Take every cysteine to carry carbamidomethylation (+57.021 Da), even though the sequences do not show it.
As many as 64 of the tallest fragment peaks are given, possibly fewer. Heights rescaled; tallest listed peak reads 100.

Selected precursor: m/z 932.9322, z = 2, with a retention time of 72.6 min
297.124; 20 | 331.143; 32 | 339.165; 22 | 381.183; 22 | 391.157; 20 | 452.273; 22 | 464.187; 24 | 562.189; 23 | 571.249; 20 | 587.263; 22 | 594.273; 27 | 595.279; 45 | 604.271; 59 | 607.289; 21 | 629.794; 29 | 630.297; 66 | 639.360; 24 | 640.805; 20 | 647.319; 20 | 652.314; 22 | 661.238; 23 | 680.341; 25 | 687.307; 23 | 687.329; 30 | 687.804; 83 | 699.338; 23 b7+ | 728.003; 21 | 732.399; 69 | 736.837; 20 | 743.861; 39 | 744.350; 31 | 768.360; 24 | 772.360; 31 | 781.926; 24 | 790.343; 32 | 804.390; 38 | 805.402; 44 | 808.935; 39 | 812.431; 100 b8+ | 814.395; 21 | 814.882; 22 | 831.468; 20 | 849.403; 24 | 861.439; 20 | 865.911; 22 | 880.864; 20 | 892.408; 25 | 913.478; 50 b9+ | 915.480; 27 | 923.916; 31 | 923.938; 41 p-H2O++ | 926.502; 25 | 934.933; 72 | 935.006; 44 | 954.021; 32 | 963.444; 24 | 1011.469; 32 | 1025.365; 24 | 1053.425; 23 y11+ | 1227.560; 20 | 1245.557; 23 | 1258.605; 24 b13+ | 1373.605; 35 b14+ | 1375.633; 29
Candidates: {"LPGAICSLTCGGADIGTAM": "80%"}
Observed mass: 1863.850 Da

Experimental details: Sample source (organism): Homo sapiens. Sample conditions: material: esophagogastric junction tissue. The digest was prepared with trypsin. What were the spectra measured on? autoflex.